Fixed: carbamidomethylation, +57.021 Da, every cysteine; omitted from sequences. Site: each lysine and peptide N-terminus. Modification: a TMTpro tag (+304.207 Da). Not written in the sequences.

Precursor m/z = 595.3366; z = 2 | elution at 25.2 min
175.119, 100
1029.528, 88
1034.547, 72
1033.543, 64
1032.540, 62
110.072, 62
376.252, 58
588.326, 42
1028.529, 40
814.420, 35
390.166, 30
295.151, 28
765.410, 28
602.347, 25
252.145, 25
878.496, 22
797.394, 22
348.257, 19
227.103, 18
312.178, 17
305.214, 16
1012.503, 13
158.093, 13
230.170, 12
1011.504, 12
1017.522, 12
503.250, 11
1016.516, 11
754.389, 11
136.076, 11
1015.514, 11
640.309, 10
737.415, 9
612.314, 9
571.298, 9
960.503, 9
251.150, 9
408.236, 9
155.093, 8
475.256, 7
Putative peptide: APEYLHR (confidence 99%)
PTMs: only the fixed ones | Intensity explained: 56% | Cleavages seen: 5 of 6 | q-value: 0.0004 | Protein match: Ras GTPase-activating protein-binding protein 2 (G3BP2, Q9UN86) | Location: 26-32 | Protein's organism: Homo sapiens | Order not fixed by the main ion series: P2-E3
Fragment matches: immonium H 110.072 | immonium Y 136.076 | y1-17 158.093 | y1 175.119 | internal PE 227.103 | internal LH 251.150 | y2-17 295.151 | cleaved tag 305.214 | y2 312.178 | a1 348.257 | b1 376.252 | internal PEY 390.166 | y3-17 408.236 | internal PEYL 503.250 | y4-17 571.298 | y4 588.326 | b3 602.347 | internal PEYLH 640.309 | a4 737.415 | b4 765.410 | y6-17 797.394 | y6 814.420 | b5 878.496

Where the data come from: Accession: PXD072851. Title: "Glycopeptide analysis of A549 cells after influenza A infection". Experimental condition: organism: Homo sapiens; influenza A virus; strain: A549; material: cells; fraction: F13. The digest was prepared with trypsin. The peptide ions were fragmented by HCD.